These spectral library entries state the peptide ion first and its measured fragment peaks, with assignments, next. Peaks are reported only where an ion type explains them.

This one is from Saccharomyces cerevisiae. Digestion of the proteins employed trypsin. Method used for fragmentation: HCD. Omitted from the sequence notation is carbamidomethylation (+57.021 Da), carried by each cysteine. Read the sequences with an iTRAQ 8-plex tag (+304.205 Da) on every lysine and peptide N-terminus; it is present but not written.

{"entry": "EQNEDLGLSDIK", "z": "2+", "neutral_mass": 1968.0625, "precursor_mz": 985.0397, "msms": [[305.215, 0.436, "tag ion"], [406.262, 0.158, "a1"], [434.257, 0.716, "b1"], [451.320, 0.550, "y1"], [562.316, 0.160, "b2"], [564.404, 0.552, "y2"], [676.358, 0.214, "b3"], [766.463, 0.280, "y4"], [805.401, 0.283, "b4"], [920.428, 1.000, "b5"], [1033.510, 0.288, "b6"], [1049.647, 0.295, "y7"], [1090.532, 0.403, "b7"], [1203.614, 0.242, "b8"], [1405.675, 0.263, "b10"]]}
Probability: 0.99

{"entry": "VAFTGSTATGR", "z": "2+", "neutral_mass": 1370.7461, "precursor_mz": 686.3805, "msms": [[158.092, 0.511, "y1-NH3"], [175.119, 1.000, "y1"], [215.114, 0.291, "y2-NH3"], [228.098, 0.196, "int. TGS-H2O"], [232.140, 0.384, "y2"], [246.108, 0.142, "int. TGS"], [305.214, 0.662, "tag ion"], [316.161, 0.391, "y3-NH3"], [320.160, 0.154, "int. AFT"], [333.188, 0.231, "y3"], [376.288, 0.782, "a1"], [387.198, 0.170, "y4-NH3"], [404.225, 0.429, "y4"], [404.282, 0.944, "b1"], [475.319, 0.715, "b2"], [505.272, 0.278, "y5"], [592.304, 0.162, "y6"], [622.388, 0.669, "b3"], [649.326, 0.416, "y7"], [723.436, 0.245, "b4"], [750.373, 0.399, "y8"], [780.456, 0.202, "b5"], [849.476, 0.193, "b6-H2O"], [867.490, 0.166, "b6"], [897.441, 0.433, "y9"], [968.477, 0.966, "y10"]]}
Probability: 0.99

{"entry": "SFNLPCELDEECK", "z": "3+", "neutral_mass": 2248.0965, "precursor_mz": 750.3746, "msms": [[217.082, 0.050, "int. DE-CO"], [230.095, 0.169, "int. PC-CO"], [245.076, 0.062, "int. DE"], [258.090, 0.284, "int. PC"], [262.085, 0.045, "int. CE-CO"], [290.080, 0.116, "int. CE"], [305.214, 0.127, "tag ion"], [306.179, 0.024, "y2^2"], [364.251, 0.037, "a1"], [385.153, 0.021, "int. CEL-H2O"], [387.133, 0.232, "int. PCE"], [392.246, 0.238, "b1"], [403.164, 0.033, "int. CEL"], [451.320, 0.297, "y1"], [500.217, 0.041, "int. LPCE"], [511.319, 0.045, "a2"], [518.192, 0.027, "int. CELD"], [521.304, 0.037, "b2-H2O"], [539.315, 0.165, "b2"], [611.350, 0.253, "y2"], [615.243, 0.062, "int. PCELD"], [625.363, 0.149, "a3"], [635.349, 0.022, "b3-H2O"], [653.357, 1.000, "b3"], [722.384, 0.038, "y3-H2O"], [738.447, 0.269, "a4"], [740.393, 0.110, "y3"], [748.430, 0.018, "b4-H2O"], [766.441, 0.526, "b4"], [851.423, 0.026, "y4-H2O"], [869.434, 0.074, "y4"], [984.462, 0.051, "y5"], [1152.570, 0.025, "b7"]]}
Probability: 0.99

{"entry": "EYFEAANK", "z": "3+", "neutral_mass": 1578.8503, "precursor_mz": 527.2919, "msms": [[136.076, 0.099, "Y immonium"], [143.081, 0.024, "int. AA"], [173.092, 0.031, "int. EA-CO"], [183.076, 0.012, "int. EA-H2O"], [186.087, 0.020, "int. AN"], [201.087, 0.013, "int. EA"], [249.123, 0.016, "int. FE-CO"], [277.118, 0.065, "int. FE"], [305.214, 0.254, "tag ion"], [406.262, 0.115, "a1"], [434.257, 0.787, "b1"], [451.320, 0.269, "y1"], [548.336, 0.095, "y2-NH3"], [565.363, 0.247, "y2"], [569.326, 0.239, "a2"], [579.310, 0.028, "b2-H2O"], [597.320, 1.000, "b2"], [619.374, 0.024, "y3-NH3"], [636.400, 0.085, "y3"], [707.437, 0.034, "y4"], [716.394, 0.208, "a3"], [744.389, 0.467, "b3"], [845.436, 0.078, "a4"], [873.431, 0.260, "b4"], [944.467, 0.029, "b5"]]}
Probability: 0.99

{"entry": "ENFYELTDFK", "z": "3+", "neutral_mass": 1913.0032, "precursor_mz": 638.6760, "msms": [[187.144, 0.031, "int. LT-CO"], [189.087, 0.047, "int. TD-CO"], [197.128, 0.083, "int. LT-H2O"], [215.139, 0.077, "int. LT"], [217.082, 0.037, "int. TD"], [265.118, 0.049, "int. YE-CO"], [293.113, 0.089, "int. YE"], [305.214, 0.131, "tag ion"], [406.262, 0.047, "a1"], [434.257, 0.273, "b1"], [451.320, 0.536, "y1"], [520.304, 0.114, "a2"], [530.290, 0.022, "b2-H2O"], [548.300, 0.958, "b2"], [598.388, 0.291, "y2"], [667.373, 0.556, "a3"], [695.368, 1.000, "b3"], [713.415, 0.153, "y3"], [814.462, 0.086, "y4"], [830.437, 0.118, "a4"], [858.431, 0.241, "b4"], [927.545, 0.017, "y5"], [959.476, 0.077, "a5"], [987.473, 0.253, "b5"]]}
Probability: 0.99

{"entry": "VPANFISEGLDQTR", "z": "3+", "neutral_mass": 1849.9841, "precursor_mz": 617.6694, "msms": [[158.092, 0.055, "y1-NH3"], [169.097, 0.037, "int. PA"], [175.119, 0.108, "y1"], [189.087, 0.028, "int. SE-CO"], [201.123, 0.018, "int. IS"], [217.082, 0.046, "int. SE"], [244.093, 0.039, "int. DQ"], [256.093, 0.018, "int. SEG-H2O"], [258.156, 0.018, "y2-H2O"], [259.140, 0.039, "y2-NH3"], [274.103, 0.061, "int. SEG"], [276.166, 0.041, "y2"], [283.140, 0.099, "int. PAN"], [286.140, 0.021, "int. GLD"], [305.214, 0.142, "tag ion"], [376.288, 0.222, "a1"], [386.215, 0.030, "y3-H2O"], [387.198, 0.030, "y3-NH3"], [404.225, 0.207, "y3"], [404.283, 1.000, "b1"], [430.208, 0.019, "int. PANF"], [502.224, 0.026, "y4-NH3"], [519.252, 0.066, "y4"], [544.378, 0.035, "a3"], [572.372, 0.183, "b3"], [632.336, 0.037, "y5"], [658.421, 0.052, "a4"], [686.416, 0.512, "b4"], [689.358, 0.198, "y6"], [800.390, 0.024, "y7-H2O"], [805.488, 0.038, "a5"], [818.400, 0.063, "y7"], [833.483, 0.086, "b5"], [887.421, 0.021, "y8-H2O"], [905.432, 0.344, "y8"], [1018.514, 0.046, "y9"]]}
Probability: 0.99